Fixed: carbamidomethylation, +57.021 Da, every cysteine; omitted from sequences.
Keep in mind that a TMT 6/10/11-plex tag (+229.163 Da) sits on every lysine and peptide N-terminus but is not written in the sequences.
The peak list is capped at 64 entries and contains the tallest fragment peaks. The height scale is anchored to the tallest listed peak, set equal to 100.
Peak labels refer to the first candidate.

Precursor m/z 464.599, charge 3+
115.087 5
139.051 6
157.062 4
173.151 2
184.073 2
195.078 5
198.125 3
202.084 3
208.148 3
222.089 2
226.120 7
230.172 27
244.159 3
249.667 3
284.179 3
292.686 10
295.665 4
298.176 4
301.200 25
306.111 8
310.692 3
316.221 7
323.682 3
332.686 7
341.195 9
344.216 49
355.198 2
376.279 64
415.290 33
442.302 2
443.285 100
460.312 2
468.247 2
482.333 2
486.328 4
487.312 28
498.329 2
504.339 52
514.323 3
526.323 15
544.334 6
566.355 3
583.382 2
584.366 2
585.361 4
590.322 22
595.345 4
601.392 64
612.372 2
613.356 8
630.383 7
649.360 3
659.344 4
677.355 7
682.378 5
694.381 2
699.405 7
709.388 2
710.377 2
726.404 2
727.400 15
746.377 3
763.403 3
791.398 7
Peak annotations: 376.279 [y1], 504.339 [y2], 601.392 [y3], 301.200 [y3(2+)], 344.216 [b1], 443.285 [b2], 590.322 [b3], 677.355 [b4], 791.398 [b5], 486.328 [y2-18], 487.312 [y2-17], 244.159 [y2-17(2+)], 583.382 [y3-18], 584.366 [y3-17], 292.686 [y3-17(2+)], 526.323 [b3-64], 613.356 [b4-64], 659.344 [b4-18], 727.400 [b5-64], 316.221 [a1], 415.290 [a2], 649.360 [a4], 763.403 [a5], 184.073 [internal SN-18], 198.125 [internal PQ-28], 202.084 [internal SN], 226.120 [internal PQ], 230.172 [whole tag]
Peptide call: NVM[Oxidation]SNPQK [confident]
Molecular formula: C53[13C]8H104N14[15N]2O18S; Calculated mass: 1390.7644 Da; Organism: Desulfitobacterium hafniense; Neutral mass: 1390.775 Da

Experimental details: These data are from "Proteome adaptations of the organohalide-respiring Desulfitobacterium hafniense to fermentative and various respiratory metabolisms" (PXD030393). The biological material was derived from Desulfitobacterium hafniense DCB-2. Experimental condition: strain: DCB-2; material: cells; extract: OFF-Gel peptide fraction; fraction: 12. Digestion was done with trypsin. Spectra were recorded on Orbitrap Fusion Lumos using HCD fragmentation.